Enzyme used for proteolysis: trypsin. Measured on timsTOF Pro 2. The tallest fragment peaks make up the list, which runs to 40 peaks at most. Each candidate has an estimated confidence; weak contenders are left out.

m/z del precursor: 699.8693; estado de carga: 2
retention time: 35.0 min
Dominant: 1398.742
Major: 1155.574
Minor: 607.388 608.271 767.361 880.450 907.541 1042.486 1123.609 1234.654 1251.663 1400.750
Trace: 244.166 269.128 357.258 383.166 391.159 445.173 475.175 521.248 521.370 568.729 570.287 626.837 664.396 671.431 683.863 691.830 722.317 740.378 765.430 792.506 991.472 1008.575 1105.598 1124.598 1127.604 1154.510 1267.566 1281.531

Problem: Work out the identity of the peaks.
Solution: 244.166 is y(2) +PK | 607.388 is y(5) +HLL | 792.506 is y(7) +GK | 907.541 is y(8) +D | 1008.575 is y(9) +T | 1123.609 is y(10) +D | 1251.663 is y(11) +Q | 391.159 is b(3) +FQD | 1042.486 is b(9) | 1155.574 is b(10) +L | 1105.598 is y(10)-18 | 1234.654 is y(11)-17 | 475.175 is b(4)-17

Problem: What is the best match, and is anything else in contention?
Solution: FQDTDGKHLLPK
Confidence: confident